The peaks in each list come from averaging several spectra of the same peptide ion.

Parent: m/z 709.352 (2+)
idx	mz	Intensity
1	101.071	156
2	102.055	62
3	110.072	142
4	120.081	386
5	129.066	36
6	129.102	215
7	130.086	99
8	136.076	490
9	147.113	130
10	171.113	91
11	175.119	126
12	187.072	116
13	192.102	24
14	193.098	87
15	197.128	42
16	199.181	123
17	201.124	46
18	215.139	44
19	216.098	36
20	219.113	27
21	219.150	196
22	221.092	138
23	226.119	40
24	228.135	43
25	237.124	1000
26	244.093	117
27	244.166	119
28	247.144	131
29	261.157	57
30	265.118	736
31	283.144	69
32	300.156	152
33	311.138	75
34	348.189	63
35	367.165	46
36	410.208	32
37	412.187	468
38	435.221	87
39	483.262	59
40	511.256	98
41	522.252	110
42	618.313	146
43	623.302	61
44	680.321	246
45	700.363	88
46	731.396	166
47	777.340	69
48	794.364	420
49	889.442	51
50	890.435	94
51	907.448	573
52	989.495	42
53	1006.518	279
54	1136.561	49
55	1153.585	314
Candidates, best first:
1) TYFVLNGTSSSNK [near certain, 99%]
Theoretical neutral mass: 1416.6885 Da; Matched intensity: 75%; Cleavages seen: 11 of 12; Order taken from the database: T1-Y2
Peak annotations: {"120.081": "immonium F", "129.102": "y1-H2O", "130.086": "y1-NH3", "136.076": "immonium Y", "147.113": "y1", "219.150": "FV-CO internal", "228.135": "LN internal", "237.124": "a2", "247.144": "FV internal", "261.157": "y2", "265.118": "b2", "283.144": "YF-CO internal", "311.138": "YF internal", "348.189": "y3", "410.208": "YFV internal", "412.187": "b3", "435.221": "y4", "483.262": "a4", "511.256": "b4", "522.252": "y5", "623.302": "y6", "680.321": "y7", "777.340": "y8-NH3", "794.364": "y8", "889.442": "y9-H2O", "907.448": "y9", "989.495": "y10-NH3", "1006.518": "y10", "1136.561": "y11-NH3", "1153.585": "y11"}

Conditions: The sample analysed here came from Escherichia coli. Fragmentation was carried out by HCD.